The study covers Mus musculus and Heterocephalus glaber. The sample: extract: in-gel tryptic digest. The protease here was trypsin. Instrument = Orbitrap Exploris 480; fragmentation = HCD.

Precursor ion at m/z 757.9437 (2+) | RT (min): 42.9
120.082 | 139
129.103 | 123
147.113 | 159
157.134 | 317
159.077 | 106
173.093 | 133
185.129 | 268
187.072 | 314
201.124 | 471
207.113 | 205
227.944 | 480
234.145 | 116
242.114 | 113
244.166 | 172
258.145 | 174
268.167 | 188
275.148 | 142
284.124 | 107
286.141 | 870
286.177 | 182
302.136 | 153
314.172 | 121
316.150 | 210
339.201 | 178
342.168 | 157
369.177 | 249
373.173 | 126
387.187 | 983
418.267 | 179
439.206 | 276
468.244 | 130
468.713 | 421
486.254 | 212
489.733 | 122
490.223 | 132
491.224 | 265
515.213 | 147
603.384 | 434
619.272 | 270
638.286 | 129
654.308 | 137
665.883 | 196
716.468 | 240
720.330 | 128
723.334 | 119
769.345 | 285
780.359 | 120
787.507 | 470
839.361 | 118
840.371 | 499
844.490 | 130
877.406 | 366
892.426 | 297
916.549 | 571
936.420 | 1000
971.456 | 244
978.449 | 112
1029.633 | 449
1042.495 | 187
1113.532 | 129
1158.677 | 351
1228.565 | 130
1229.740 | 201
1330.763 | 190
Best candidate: ALTAELEALGKTGIK 0.99
Mods: none
Formula: C67H119N17O22
Theoretical neutral mass: 1513.8716 Da
Explained intensity: 32%
Bond coverage: 10 of 14
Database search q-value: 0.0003
Order taken from the database: A1-L2, G10-K11, T12-I14
Labelled peaks:
147.113  y_1
418.267  y_4
603.384  y_6
716.468  y_7
787.507  y_8
916.549  y_9
1029.633  y_10
1158.677  y_11
1330.763  y_13
665.883  y_13++
185.129  b_2
286.177  b_3
486.254  b_5
129.103  y_1-H2O
268.167  b_3-H2O
339.201  b_4-H2O
468.244  b_5-H2O
157.134  a_2
284.124  internal TAE-H2O
302.136  internal TAE
314.172  internal AEL